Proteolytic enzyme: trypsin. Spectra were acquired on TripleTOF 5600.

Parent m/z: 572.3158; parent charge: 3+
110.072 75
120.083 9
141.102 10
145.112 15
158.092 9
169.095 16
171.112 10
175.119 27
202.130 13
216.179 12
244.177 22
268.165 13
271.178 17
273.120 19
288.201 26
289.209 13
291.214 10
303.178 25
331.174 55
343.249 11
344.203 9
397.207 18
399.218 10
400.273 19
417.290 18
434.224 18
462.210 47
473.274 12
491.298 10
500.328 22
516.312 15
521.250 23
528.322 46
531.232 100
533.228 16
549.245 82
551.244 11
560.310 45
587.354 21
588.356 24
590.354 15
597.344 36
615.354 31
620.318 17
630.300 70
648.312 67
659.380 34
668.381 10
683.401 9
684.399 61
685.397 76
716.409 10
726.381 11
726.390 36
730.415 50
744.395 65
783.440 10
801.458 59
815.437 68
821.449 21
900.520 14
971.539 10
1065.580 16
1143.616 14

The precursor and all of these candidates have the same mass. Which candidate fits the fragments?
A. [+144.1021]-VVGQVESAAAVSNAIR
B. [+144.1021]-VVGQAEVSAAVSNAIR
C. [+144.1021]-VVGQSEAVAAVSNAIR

Option: C; peptide: [+144.1021]-VVGQSEAVAAVSNAIR. For the b and y ions, the match counts are 11 for A, 11 for B and 14 for C.

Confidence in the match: high, 99%
Fragment annotation:
  158.092 y1-NH3
  175.119 y1
  216.179 a1
  244.177 b1
  271.178 y2-NH3
  273.120 GQS internal
  288.201 y2
  343.249 b2
  473.274 y4
  500.328 a4
  528.322 b4
  560.310 y5
  597.344 b5-H2O
  615.354 b5
  659.380 y6
  726.390 b6-H2O
  730.415 y7
  744.395 b6
  783.440 y8-H2O
  801.458 y8
  815.437 b7
  900.520 y9
Apparently also in the isolation window: [+144.1021]-GEMSVPFHPAVELR, charge 3, m/z 571.63; its peaks: b2 331.174, b3 462.210, y4 516.312, b4 549.245, b5 648.312, y6 684.399, y9 1065.580